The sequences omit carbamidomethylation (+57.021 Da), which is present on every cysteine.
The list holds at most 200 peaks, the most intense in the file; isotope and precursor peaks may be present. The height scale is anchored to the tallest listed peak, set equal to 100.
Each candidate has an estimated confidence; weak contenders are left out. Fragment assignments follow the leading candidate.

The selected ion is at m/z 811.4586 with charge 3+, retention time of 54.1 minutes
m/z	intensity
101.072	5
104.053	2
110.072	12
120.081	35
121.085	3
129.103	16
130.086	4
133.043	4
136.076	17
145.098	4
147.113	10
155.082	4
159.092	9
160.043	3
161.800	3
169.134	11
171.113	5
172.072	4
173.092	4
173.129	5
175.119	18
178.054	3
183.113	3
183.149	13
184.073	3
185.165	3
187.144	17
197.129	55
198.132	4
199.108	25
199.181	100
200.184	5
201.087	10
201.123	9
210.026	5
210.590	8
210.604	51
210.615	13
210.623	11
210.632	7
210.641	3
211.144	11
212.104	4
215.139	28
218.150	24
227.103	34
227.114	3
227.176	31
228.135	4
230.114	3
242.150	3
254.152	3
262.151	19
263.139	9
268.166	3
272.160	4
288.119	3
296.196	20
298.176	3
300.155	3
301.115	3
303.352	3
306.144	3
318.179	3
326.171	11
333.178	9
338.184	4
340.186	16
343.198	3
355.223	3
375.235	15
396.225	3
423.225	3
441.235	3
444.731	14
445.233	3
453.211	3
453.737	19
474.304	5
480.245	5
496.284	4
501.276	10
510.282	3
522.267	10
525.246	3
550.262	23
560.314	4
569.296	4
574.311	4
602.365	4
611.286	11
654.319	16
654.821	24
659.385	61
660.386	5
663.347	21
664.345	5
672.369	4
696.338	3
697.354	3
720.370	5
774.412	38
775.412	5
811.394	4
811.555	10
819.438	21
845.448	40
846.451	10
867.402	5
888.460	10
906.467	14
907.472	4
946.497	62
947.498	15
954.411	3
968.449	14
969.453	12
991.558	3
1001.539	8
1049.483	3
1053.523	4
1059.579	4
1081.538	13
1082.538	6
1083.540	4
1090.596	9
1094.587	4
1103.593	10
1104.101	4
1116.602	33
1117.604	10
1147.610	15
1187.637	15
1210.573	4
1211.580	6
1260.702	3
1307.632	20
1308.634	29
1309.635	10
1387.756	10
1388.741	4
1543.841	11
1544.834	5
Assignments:
  175.119 y1 +R
  262.151 y2 +S
  375.235 y3 +L
  474.304 y4 +V
  602.365 y5 +Q
  659.385 y6 +G
  774.412 y7 +D
  845.448 y8 +A
  423.225 y8^2
  946.497 y9 +T
  1059.579 y10 +L
  1116.602 y11 +G
  1187.637 y12 +A
  1387.756 y14 +SI
  1543.841 y16 +GV
  1103.593 y22^2
  227.176 b2 +II
  1094.587 y22-H2O^2
  199.181 a2
  242.150 internal IAG
  254.152 internal SIA-H2O
  272.160 internal SIA
  288.119 internal TAD
  301.115 internal DGQ
  326.171 internal PID
  338.184 internal SHI
  343.198 internal AGLT
  453.211 internal IDSH
  550.262 internal PIDSH
  663.347 internal PIDSHI
  101.072 imm(Q)
  110.072 imm(H)
  200.184 a2 13C
  660.386 y6 13C
  664.345 internal PIDSHI 13C
  775.412 y7 13C
  846.451 y8 13C
  947.498 y9 13C
  1104.101 y22^2 13C
  1117.604 y11 13C
  1544.834 y16 13C
Proposed peptide: IIPIDSHIGVSIAGLTADGQVLSR
Reliability: very strong
Modified residues: none
Formula: C107H182N30O34
Precursor mass error: +4.3 ppm
Backbone bonds with an ion: 15 of 23
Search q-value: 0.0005
Residues whose order the peaks leave open: P3-I8, G9-V10, S11-I12

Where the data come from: The sample material stems from Macrostomum lignano. Sample conditions: strain: DV1; material: tail tissue; extract: deglycosylated. Enzyme: trypsin. Tandem mass spectra were obtained on Q Exactive by means of HCD fragmentation.